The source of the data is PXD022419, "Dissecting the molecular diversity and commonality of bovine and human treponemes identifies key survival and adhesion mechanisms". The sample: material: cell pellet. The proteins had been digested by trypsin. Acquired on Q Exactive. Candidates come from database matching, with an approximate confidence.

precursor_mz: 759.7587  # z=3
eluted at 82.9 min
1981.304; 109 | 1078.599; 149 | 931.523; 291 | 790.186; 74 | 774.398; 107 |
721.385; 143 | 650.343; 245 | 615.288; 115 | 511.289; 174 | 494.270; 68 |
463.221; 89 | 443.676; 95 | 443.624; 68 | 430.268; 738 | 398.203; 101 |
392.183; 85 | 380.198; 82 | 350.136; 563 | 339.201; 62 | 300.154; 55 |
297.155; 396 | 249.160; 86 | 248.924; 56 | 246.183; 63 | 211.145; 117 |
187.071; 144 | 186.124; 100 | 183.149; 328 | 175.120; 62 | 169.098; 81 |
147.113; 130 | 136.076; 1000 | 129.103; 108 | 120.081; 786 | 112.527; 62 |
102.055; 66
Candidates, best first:
1. ADYLLPAQTLIFPLAGYPSVK	99%
PTMs: none
Chemical formula: C110H169N23O29
Precursor mass error: +3.8 ppm
Share of listed intensity explained: 83%
Bonds covered: 10 of 20
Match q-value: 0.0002
Neutral mass: 2276.254 Da
Peak labels: {"y1": 147.113, "y2": 246.183, "y4": 430.268, "y6": 650.343, "y7": 721.385, "y9": 931.523, "y10": 1078.599, "b2": 187.071, "b3": 350.136, "b4": 463.221, "y1-H2O": 129.103, "int(PA)": 169.098, "int(LP-CO)": 183.149, "int(LP)": 211.145, "int(PAQ)": 297.155, "int(PLAG)": 339.201, "int(DYL)": 392.183, "int(PAQT)": 398.203, "int(PAQTL)": 511.289, "imm. F": 120.081, "imm. Y": 136.076}